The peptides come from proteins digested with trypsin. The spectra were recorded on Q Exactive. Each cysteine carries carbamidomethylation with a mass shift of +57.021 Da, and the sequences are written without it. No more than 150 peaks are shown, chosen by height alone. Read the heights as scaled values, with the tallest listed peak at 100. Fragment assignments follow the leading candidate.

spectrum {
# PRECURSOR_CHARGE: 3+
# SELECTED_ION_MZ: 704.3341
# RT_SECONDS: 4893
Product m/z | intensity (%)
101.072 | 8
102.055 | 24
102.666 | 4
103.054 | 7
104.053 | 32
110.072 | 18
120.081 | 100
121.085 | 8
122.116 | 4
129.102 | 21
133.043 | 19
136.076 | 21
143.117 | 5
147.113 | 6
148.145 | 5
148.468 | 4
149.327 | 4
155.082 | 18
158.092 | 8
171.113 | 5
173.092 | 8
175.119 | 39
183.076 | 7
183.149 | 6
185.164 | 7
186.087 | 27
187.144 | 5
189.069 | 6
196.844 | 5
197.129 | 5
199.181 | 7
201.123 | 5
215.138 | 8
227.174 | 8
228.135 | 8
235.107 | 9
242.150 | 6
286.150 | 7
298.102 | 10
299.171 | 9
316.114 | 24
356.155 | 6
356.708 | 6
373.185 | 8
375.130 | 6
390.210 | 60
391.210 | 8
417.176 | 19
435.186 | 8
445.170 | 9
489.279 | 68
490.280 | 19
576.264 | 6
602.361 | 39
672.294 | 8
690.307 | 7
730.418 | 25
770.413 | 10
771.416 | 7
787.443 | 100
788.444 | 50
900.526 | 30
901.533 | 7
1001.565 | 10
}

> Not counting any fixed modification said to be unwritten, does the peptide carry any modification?
No modification to report.

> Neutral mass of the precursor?
Subtract 1.00728 from the m/z and multiply the result by 3: 2109.980 Da.

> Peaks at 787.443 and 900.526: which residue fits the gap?
It works out to 113.083, which fits leucine or isoleucine (L/I) (residue mass 113.084).

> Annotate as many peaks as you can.
y1 (175.119), y3 (390.210), y4 (489.279), y5 (602.361), y6 (730.418), y7 (787.443), y8 (900.526), y9 (1001.565), b3 (316.114), b5 (576.264), b7 (690.307), y1-NH3 (158.092), y2-NH3 (286.150), y3-NH3 (373.185), y6-H2O^2 (356.708), y7-NH3 (770.413), b2-H2O (183.076), b3-H2O (298.102), b4-H2O (445.170), b7-H2O (672.294), a1 (102.055), a2 (173.092), int. LG-CO (143.117), int. LG (171.113), int. GQ (186.087), int. TL-CO (187.144), int. GM (189.069), int. TL-H2O (197.129), int. TL (215.138), int. LGG (228.135), int. QI (242.150), int. LGQ (299.171), int. GGME (375.130), Imm-Q (101.072), Imm-M (104.053), Imm-F (120.081), Imm-C(cam) (133.043), Imm-F+i (121.085), y3+i (391.210), y4+i (490.280), y7-NH3+i (771.416), y7+i (788.444), y8+i (901.533)

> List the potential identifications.
EADFLGGMECTLGQIVSQR [very high]

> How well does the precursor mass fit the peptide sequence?
theoretical_mz=704.3347; error=-0.9 ppm.

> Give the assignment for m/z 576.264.
What appears at m/z 576.264 is b5, namely the first 5 residues (EADFL), charge 1+.